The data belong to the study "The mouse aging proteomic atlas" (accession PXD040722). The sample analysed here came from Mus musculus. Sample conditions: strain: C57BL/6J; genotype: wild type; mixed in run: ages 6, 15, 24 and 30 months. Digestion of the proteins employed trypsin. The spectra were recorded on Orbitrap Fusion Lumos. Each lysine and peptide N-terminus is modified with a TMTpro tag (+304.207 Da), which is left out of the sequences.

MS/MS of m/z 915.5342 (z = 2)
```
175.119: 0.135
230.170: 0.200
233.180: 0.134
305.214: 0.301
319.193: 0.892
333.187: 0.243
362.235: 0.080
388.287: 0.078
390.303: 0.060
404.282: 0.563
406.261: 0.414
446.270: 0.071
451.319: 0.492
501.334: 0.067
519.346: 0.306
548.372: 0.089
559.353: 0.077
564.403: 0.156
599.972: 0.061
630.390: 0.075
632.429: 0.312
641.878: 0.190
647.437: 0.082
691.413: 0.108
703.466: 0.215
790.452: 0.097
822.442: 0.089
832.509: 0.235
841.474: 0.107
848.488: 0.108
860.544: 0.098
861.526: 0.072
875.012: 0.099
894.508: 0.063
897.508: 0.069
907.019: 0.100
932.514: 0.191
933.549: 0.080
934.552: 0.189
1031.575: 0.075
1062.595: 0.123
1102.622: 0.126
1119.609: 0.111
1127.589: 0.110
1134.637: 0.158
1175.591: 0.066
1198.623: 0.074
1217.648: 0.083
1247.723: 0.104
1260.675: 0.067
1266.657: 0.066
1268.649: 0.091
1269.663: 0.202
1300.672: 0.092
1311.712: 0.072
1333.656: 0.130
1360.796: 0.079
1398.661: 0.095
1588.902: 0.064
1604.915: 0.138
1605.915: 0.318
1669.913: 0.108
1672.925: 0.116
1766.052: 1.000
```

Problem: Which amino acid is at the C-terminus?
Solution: K, lysine.

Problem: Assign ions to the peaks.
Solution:
* 451.319 = y1 +K
* 564.403 = y2 +L
* 897.508 = y5 +EGM[+15.9949]
* 1127.589 = y7 +ET
* 1198.623 = y8 +A
* 1311.712 = y9 +L
* 406.261 = b1 +T
* 519.346 = b2 +I
* 632.429 = b3 +L
* 703.466 = b4 +A
* 832.509 = b5 +E
* 933.549 = b6 +T
* 1062.595 = b7 +E
* 1119.609 = b8 +G
* 1266.657 = b9 +M[+15.9949]
* 647.437 = y3-CH4SO
* 934.552 = y6-CH4SO
* 1134.637 = y8-CH4SO
* 1360.796 = y10-CH4SO
* 501.334 = b2-H2O
* 907.019 = p-NH3²⁺
* 305.214 = cleaved tag

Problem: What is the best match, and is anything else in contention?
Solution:
  TILAETEGM[+15.9949]LK (confidence 0.99)